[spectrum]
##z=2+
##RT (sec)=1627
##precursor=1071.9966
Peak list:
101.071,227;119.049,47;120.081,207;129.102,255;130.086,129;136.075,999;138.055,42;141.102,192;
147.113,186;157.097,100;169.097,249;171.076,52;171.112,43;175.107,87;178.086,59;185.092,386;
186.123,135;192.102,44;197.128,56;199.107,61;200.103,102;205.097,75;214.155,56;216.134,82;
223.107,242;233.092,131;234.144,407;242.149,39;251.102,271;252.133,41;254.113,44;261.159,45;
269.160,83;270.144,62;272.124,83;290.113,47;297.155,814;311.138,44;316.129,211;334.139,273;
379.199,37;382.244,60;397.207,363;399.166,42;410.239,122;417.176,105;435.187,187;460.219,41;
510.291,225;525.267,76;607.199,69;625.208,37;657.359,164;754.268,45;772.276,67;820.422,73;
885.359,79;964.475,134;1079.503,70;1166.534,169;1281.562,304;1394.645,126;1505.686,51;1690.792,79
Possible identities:
1. YSTTPAQLDSDGSYFLYSK (confidence 0.99)
Modified residues: none | Formula: C97H139N21O34 | Explained intensity: 78% | Residues the ladder does not order: Y1-S2, P5-Q7, G12-S13
Peak assignments: 101.071 imm. Q, 120.081 imm. F, 129.102 y1-H2O, 130.086 y1-NH3, 136.075 imm. Y, 141.102 internal PA-CO, 147.113 y1, 169.097 internal PA, 171.112 internal TP-CO, 199.107 internal TP, 200.103 internal AQ, 214.155 internal QL-CO, 216.134 y2-H2O, 223.107 a2, 233.092 b2-H2O, 234.144 y2, 242.149 internal QL, 251.102 b2, 252.133 internal TPA-H2O, 261.159 internal FL, 270.144 internal TPA, 297.155 internal PAQ, 311.138 internal YF, 334.139 b3-H2O, 379.199 y3-H2O, 397.207 y3, 410.239 internal PAQL, 435.187 b4-H2O, 510.291 y4, 525.267 internal PAQLD, 657.359 y5, 820.422 y6, 964.475 y8, 1079.503 y9, 1166.534 y10, 1281.562 y11, 1394.645 y12, 1505.686 y13-NH3, 1690.792 y15

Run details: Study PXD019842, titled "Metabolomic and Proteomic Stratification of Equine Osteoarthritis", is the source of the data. Organism of origin: Equus caballus. Sample conditions: material: synovial fluid; extract: ProteoMiner depleted. Digestion was done with trypsin. Recorded on Q Exactive.